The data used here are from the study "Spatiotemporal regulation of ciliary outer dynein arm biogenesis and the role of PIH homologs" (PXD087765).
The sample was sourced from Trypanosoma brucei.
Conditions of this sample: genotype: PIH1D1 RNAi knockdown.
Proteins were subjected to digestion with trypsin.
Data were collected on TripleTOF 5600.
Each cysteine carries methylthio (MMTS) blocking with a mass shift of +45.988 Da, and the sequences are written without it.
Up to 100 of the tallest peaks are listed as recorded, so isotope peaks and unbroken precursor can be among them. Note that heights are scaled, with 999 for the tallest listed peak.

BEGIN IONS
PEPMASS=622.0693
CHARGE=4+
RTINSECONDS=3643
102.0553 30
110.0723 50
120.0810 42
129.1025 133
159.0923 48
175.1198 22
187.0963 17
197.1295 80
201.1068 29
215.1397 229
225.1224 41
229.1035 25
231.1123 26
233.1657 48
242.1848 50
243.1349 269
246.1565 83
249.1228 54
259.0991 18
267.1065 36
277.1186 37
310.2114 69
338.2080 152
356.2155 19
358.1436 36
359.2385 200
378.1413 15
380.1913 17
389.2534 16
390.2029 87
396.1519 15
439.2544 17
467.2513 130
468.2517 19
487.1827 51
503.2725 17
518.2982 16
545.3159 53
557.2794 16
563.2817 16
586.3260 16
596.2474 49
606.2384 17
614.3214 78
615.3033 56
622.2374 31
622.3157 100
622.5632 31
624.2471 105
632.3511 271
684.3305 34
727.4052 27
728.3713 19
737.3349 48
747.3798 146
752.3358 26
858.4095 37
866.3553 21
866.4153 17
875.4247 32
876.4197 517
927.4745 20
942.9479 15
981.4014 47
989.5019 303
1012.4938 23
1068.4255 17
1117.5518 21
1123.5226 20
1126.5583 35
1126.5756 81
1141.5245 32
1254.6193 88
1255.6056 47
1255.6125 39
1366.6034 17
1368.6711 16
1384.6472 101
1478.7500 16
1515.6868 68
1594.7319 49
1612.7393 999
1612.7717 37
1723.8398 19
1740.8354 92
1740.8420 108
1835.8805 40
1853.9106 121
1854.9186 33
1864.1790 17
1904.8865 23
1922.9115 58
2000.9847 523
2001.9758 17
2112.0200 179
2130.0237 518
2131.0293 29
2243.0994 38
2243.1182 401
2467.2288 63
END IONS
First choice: ELLEFLKPMEEHIEDSWLAR
Certainty: almost certain
Chemical formula: C113H173N27O34S; Monoisotopic mass: 2484.2359 Da; Precursor error: +4.9 ppm; Intensity explained: 77%; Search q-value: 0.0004; Protein match: RNA-binding protein, putative (Tb09.160.5020, Q38EQ1); Organism: Trypanosoma brucei; Observed mass: 2484.248 Da; Order not shown by the fragments: E1-L2, F5-L6
Marked peaks:
102.0553	a1
110.0723	immonium H
120.0810	immonium F
159.0923	immonium W
175.1198	y1
201.1068	internal PM-CO
215.1397	a2
225.1224	b2-H2O
229.1035	internal PM
242.1848	internal LK
243.1349	b2
246.1565	y2
249.1228	internal EF-CO
267.1065	internal EH
277.1186	internal EF
338.2080	b3-H2O
356.2155	b3
358.1436	internal PME
359.2385	y3
378.1413	internal EEH-H2O
380.1913	internal EHI
389.2534	internal FLK
390.2029	internal LEF
396.1519	internal EEH
467.2513	b4-H2O
468.2517	b4-H2O isotope
487.1827	internal PMEE
518.2982	internal EFLK
545.3159	y4
614.3214	b5-H2O
624.2471	internal PMEEH
727.4052	b6-H2O
737.3349	internal PMEEHI
747.3798	y6
858.4095	y7-H2O
876.4197	y7
989.5019	y8
1126.5583	y9
1255.6056	y10
1384.6472	y11
1478.7500	b12-H2O
1515.6868	y12
1594.7319	y13-H2O
1612.7393	y13
1723.8398	y14-NH3
1740.8354	y14
1835.8805	b15-H2O
1853.9106	b15
1854.9186	b15 isotope
1922.9115	b16-H2O
2000.9847	y16
2001.9758	y16 isotope
2112.0200	y17-H2O
2130.0237	y17
2131.0293	y17 isotope
2243.1182	y18